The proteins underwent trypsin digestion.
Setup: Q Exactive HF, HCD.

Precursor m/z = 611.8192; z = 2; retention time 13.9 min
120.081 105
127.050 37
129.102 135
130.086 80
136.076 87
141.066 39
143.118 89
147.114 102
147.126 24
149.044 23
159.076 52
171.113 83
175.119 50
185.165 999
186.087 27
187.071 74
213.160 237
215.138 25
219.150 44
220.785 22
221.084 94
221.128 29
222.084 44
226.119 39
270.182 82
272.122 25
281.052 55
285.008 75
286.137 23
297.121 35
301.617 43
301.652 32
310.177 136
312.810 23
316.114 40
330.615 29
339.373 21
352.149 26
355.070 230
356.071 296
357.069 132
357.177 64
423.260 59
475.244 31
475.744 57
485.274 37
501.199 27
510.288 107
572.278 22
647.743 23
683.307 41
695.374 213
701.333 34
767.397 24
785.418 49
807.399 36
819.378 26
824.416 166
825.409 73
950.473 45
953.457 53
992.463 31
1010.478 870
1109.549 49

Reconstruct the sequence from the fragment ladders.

Taking the precursor at m/z 611.8192 with its charge of 2+, we get a neutral mass of 1221.624 Da.

y fragments, read from the C-terminus, starting with one water and one proton (19.018):
y1 147.114: +128.096 = K
y2 310.177: +163.063 = Y
y3 423.260: +113.083 = L/I
y4 510.288: +87.028 = S
y6 695.374: +185.086 = possibly A + N, or G + Q
y7 824.416: +129.042 = E
y8 953.457: +129.041 = E
y9 1010.478: +57.021 = G
y10 1109.549: +99.071 = V
What remains between the final y ion and the whole peptide (MH+)? 113.08 = L/I

b ladder (N-terminus first), start = proton (1.007):
b2 213.160: +212.153 = possibly L/I + V
b3 270.182: +57.022 = G

Together the steps give LVGEE(185.086 Da)SLYK, with each open stretch written as its mass. L stands for leucine or isoleucine, which have the same mass.

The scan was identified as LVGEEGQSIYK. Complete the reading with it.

185.086: GQ, 185.080 by calculation
The peptide's calculated mass is 1221.624 Da.

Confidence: 0.99
Fragment assignments:
y1+: 147.11
y2+: 310.18
y3+: 423.26
y4+: 510.29
y6+: 695.37
y7+: 824.42
y8+: 953.46
y9+: 1010.48
y10+: 1109.55
b2+: 213.16
b3+: 270.18
y1-H2O+: 129.10
y1-NH3+: 130.09
y7-NH3+: 807.40
y9-H2O+: 992.46
a2+: 185.17
GE-CO internal: 159.08
GQ internal: 186.09
GE internal: 187.07
GEE internal: 316.11
imm Y: 136.08